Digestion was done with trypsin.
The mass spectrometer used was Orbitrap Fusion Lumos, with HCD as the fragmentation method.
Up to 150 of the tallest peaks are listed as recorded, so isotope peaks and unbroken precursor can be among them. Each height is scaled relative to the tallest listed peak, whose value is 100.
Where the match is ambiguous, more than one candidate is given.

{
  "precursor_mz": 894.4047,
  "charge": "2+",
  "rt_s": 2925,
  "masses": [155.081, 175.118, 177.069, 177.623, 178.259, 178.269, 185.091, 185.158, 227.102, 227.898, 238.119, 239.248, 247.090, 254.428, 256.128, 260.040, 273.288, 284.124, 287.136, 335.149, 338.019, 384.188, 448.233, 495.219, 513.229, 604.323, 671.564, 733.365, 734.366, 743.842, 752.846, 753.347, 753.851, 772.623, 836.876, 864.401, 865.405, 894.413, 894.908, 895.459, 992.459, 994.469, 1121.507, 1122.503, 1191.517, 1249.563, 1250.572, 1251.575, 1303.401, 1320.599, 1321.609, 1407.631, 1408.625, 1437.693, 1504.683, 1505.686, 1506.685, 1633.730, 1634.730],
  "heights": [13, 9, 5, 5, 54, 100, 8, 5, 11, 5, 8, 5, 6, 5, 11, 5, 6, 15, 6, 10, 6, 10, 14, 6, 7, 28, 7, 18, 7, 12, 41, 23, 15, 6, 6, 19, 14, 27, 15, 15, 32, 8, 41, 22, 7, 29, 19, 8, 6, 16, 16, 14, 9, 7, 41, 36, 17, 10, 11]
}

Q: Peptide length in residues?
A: Its length is 16 residues.

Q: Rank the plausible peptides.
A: GPEPSAQEQMEGVLC(+57.02)R (prob. 99%)

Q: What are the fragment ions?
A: [(175.12, "y1"), (335.15, "y2"), (448.23, "y3"), (604.32, "y5"), (733.37, "y6"), (864.40, "y7"), (992.46, "y8"), (1121.51, "y9"), (1249.56, "y10"), (1320.60, "y11"), (1407.63, "y12"), (1504.68, "y13"), (752.85, "y13^2+"), (1633.73, "y14"), (155.08, "b2"), (284.12, "b3"), (743.84, "y13-H2O^2+"), (256.13, "a3"), (185.09, "internal-PS"), (227.10, "internal-PE"), (287.14, "internal-SAQ"), (384.19, "internal-PSAQ"), (513.23, "internal-PSAQE"), (734.37, "y6 isotope"), (753.35, "y13^2+ isotope"), (753.85, "y13^2+ 2nd isotope"), (865.41, "y7 isotope"), (1122.50, "y9 isotope"), (1250.57, "y10 isotope"), (1251.58, "y10 2nd isotope"), (1321.61, "y11 isotope"), (1408.63, "y12 isotope"), (1505.69, "y13 isotope"), (1506.69, "y13 2nd isotope"), (1634.73, "y14 isotope")]

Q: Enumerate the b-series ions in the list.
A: b2 and b3.

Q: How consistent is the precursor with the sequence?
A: Error -1.7 ppm vs. calculated m/z 894.4062.

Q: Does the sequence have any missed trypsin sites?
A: It has none.